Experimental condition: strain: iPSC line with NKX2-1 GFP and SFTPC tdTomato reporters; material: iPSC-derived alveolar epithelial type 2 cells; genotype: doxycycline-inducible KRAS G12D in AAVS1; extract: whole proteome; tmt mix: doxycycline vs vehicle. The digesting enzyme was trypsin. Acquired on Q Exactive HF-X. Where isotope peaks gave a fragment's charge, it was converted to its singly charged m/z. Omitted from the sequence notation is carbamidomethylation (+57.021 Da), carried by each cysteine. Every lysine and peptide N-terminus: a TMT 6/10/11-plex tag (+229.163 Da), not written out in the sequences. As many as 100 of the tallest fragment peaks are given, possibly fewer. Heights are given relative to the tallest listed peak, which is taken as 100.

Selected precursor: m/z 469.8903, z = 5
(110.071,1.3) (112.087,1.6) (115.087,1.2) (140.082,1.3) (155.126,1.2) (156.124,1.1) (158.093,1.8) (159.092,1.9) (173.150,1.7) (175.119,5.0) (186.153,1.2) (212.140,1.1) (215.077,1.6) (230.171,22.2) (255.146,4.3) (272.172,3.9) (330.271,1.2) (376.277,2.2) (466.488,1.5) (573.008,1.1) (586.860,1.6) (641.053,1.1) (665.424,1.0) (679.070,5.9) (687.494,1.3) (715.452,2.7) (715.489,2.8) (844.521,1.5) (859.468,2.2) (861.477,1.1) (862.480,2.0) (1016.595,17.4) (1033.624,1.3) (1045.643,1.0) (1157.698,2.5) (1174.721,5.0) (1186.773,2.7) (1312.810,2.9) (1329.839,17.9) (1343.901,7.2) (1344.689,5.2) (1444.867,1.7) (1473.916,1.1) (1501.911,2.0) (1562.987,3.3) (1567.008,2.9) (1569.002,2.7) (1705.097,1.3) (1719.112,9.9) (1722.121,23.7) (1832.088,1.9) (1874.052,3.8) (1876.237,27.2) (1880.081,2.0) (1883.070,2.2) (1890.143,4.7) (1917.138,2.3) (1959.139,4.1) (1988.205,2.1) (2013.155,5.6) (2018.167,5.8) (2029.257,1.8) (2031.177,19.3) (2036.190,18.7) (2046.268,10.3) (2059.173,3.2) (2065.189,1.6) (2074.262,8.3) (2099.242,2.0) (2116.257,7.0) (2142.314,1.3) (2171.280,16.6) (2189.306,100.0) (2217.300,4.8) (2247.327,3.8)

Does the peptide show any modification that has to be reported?
No, there is none to report.

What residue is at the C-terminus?
R = arginine.

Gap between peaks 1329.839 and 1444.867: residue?
The gap equals 115.028 and corresponds to aspartate (D), which has a residue mass of 115.027.

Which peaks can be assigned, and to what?
112.087  immonium R-17
158.093  y1-17
159.092  immonium W
175.119  y1
230.171  whole tag
255.146  y2-17
272.172  y2
466.488  prec-17^5
573.008  b8^3
665.424  y7^2
687.494  a2
715.489  b2
844.521  y5
1016.595  b4
1312.810  y7-17
1329.839  y7
1444.867  y8
1473.916  a6
1501.911  b6
1988.205  y10
2046.268  a9
2074.262  b9

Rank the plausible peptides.
1. QKWDQKSQKPR (prob. 0.99)

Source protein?
Eukaryotic translation initiation factor 3 subunit D (EIF3D, O15371), residues 148 to 158.

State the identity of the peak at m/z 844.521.
At m/z 844.521 the ion is y5, which denotes the last 5 residues (SQKPR), charge 1+.

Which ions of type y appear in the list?
y1, y2, y5, y7, y8 and y10.

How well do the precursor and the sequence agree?
Calculated m/z: 469.8903; error: 0.0 ppm.